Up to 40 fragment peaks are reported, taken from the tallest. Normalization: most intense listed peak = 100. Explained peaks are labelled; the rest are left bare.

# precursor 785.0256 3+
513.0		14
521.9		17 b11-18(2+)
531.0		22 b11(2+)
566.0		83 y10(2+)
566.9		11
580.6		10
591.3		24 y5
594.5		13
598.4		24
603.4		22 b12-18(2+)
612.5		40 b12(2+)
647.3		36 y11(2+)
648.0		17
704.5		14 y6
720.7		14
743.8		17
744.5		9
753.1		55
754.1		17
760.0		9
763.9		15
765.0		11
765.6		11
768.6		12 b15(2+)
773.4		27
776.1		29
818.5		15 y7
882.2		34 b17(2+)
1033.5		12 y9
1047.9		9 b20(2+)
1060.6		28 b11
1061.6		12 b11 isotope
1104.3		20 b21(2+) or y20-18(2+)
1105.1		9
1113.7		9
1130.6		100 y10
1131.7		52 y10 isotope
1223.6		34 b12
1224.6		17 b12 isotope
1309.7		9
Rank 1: AGVHSGDSTTM[+15.9949]YPSQNISDEIK - 90%
PTMs: oxidation on M11
Matched intensity: 64%
Bond coverage: 7 of 21
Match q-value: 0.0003
Neutral mass: 2352.055 Da
Stretches of unproven order: A1-M11, S14-Q15, S18-E20, I21-K22

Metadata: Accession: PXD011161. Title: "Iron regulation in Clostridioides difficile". Organism: Clostridioides difficile 050-P50-2011. Cells lysed by sonication in urea/thiourea/CHAPS buffer, acetone precipitation, SDS-PAGE with lanes cut into 10 slices, in-gel trypsin digestion; nanoLC (self-packed C18, 80 min acetic acid/acetonitrile gradient) on an Orbitrap Elite. Experimental condition: material: cells (cytoplasmic proteome); genotype: wild type; treatment: high iron; dose: 15 µM iron; time: exponential growth phase; medium: Clostridium difficile minimal medium (CDMM). The protein sample was treated with trypsin for digestion. Note that the data were acquired on LTQ Orbitrap Elite with CID fragmentation. The fragment scans are low resolution (about ±0.5 m/z).